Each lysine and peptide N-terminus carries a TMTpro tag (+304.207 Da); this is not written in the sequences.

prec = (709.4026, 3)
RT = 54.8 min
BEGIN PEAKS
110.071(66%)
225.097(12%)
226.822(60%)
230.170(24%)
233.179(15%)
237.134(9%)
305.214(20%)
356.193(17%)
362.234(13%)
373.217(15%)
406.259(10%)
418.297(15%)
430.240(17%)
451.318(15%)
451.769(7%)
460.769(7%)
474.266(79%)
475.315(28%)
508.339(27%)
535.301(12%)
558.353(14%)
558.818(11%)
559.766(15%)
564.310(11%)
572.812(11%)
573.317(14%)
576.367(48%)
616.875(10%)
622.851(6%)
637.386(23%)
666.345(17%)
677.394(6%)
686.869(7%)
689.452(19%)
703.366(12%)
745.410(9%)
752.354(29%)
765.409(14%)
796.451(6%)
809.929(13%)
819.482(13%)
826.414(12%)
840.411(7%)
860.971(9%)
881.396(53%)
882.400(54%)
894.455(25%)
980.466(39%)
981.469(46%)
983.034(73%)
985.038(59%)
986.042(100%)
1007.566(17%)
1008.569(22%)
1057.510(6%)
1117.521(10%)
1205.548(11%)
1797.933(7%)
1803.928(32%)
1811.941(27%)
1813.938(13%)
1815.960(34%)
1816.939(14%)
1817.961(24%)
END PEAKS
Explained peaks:
whole tag: 305.214
b_1: 406.259
y_1: 451.318
y_2: 508.339
b_2: 535.301
y_5^2+: 616.875
y_3: 637.386
b_3: 666.345
b_7^2+: 745.410
b_4: 765.409
y_8^2+: 796.451
b_8^2+: 809.929
y_9^2+: 860.971
b_5: 894.455
b_6: 1057.510
Peptide: TEMVEYKEGK
Estimated confidence: probable
Formula: C76[13C]21H159N15[15N]6O28S | Precursor error: -2.4 ppm | Intensity explained: 15% | Backbone bonds with an ion: 9 of 9 | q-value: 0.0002 | Species: Bdellovibrio bacteriovorus

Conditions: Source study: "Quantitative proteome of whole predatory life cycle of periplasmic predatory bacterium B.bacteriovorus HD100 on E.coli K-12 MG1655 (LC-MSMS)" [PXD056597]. In terms of species, the sample is from Bdellovibrio bacteriovorus HD100. Recorded for this sample: strain: HD100 and K-12 MG1655; material: cell pellet; genotype: wild type; medium: Ca/HEPES buffer. Digest: trypsin. Recorded on Orbitrap Fusion Lumos.